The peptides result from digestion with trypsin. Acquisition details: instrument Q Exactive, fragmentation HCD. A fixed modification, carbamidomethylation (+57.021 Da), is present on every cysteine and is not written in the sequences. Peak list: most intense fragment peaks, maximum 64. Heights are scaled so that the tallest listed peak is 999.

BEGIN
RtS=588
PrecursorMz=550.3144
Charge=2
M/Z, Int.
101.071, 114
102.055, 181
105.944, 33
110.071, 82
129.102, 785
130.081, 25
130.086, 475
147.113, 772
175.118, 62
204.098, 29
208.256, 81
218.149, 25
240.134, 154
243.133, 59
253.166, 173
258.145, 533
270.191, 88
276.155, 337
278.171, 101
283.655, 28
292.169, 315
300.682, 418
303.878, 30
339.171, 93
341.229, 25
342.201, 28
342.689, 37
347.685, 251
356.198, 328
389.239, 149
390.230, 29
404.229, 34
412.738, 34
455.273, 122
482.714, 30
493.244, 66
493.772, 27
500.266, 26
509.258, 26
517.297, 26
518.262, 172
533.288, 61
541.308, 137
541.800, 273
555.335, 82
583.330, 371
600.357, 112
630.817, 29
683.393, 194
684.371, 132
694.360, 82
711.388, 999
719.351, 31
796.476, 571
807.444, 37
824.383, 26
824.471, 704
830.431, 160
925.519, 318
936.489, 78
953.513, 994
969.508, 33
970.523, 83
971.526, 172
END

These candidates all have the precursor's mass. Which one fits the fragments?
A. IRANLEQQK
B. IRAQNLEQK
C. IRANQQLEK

The answer is C, IRANQQLEK.

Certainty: near certain
Peak identities:
711.388 b6
953.513 b8
129.102 y1-H2O
147.113 y1
824.471 b7
796.476 a7
258.145 y2-H2O
130.086 y1-NH3
583.330 b5
276.155 y2
356.198 b6++
925.519 a8
292.169 b5++
541.800 precursor-NH3++
347.685 b6-NH3++
683.393 a6
102.055 immonium E
253.166 b2-NH3
830.431 y7
389.239 y3
541.308 precursor-H2O++
455.273 b4
101.071 immonium Q
270.191 b2
694.360 b6-NH3
555.335 a5
936.489 b8-NH3
243.133 int LE
807.444 b7-NH3
412.738 b7++
404.229 b7-NH3++
969.508 y8-NH3
283.655 b5-NH3++
493.772 y8++
517.297 y4
500.266 y4-NH3
341.229 b3